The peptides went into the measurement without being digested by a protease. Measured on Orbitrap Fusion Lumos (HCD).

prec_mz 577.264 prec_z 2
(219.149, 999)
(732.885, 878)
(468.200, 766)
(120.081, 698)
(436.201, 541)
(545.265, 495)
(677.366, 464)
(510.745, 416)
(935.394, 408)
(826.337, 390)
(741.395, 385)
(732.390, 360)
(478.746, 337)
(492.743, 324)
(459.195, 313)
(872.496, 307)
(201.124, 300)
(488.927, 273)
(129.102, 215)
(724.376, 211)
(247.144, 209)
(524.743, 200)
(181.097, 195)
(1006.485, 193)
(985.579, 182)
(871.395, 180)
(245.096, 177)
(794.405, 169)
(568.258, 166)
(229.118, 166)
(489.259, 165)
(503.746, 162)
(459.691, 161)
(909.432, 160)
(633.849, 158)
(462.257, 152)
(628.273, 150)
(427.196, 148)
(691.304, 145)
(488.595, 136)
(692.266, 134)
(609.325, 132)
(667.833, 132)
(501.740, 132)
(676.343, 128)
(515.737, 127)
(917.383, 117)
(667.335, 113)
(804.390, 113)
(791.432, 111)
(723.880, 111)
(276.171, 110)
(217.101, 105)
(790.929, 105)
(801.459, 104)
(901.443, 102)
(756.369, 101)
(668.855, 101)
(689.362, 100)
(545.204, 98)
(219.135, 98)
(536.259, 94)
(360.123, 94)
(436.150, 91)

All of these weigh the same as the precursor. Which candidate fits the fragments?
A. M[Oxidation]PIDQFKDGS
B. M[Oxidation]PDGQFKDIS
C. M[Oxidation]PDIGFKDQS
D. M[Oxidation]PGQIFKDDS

B, that is, M[Oxidation]PDGQFKDIS.

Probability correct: 99%
Fragment ions: 120.081 -> immonium F, 181.097 -> b2-CH4SO+, 201.124 -> y2-H2O+, 217.101 -> a2+, 219.135 -> y2+, 245.096 -> b2+, 360.123 -> b3+, 459.195 -> b8-H2O++, 459.691 -> b8-NH3++, 462.257 -> y4+, 468.200 -> b8++, 503.746 -> y9++, 515.737 -> b9-H2O++, 524.743 -> b9++, 545.204 -> b5+, 545.265 -> precursor-CH4SO++, 568.258 -> precursor-H2O++, 609.325 -> y5+, 628.273 -> b6-CH4SO+, 692.266 -> b6+, 756.369 -> b7-CH4SO+, 794.405 -> y7+, 871.395 -> b8-CH4SO+, 909.432 -> y8+, 917.383 -> b8-H2O+, 935.394 -> b8+, 1006.485 -> y9+